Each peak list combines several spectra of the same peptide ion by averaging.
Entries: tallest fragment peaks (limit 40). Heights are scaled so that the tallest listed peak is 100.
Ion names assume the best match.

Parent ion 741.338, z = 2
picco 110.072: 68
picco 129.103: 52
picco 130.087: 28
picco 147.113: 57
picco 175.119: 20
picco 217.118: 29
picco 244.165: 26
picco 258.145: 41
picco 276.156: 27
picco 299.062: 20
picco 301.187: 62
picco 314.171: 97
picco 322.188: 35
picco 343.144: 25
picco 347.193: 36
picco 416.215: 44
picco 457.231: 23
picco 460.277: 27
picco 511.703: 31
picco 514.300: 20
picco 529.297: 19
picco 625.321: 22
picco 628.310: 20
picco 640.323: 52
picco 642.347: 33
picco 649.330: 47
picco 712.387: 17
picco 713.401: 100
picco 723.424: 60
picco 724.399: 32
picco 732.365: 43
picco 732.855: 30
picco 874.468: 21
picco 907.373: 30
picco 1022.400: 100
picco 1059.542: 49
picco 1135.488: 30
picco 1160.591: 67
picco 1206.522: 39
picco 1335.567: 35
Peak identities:
ion	m/z
y1-18	129.103
y1-17	130.087
y1	147.113
y2-18	258.145
y2	276.156
int IAE	314.171
y3	347.193
y4	460.277
b8^2	511.703
b7	907.373
b8	1022.400
b9	1135.488
b10	1206.522
b11	1335.567
Potential peptides:
1. MQDRNFDDIAEK (0.90)
Chemical formula: C61H96N18O23S; Intensity explained: 39%; Backbone bonds with an ion: 5 of 11; Protein: tRNA 5-carboxymethoxyuridine methyltransferase (cmoM, P36566); Order not shown by the fragments: M1-D7

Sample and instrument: Sample source (organism): Escherichia coli. Ions fragmented via HCD.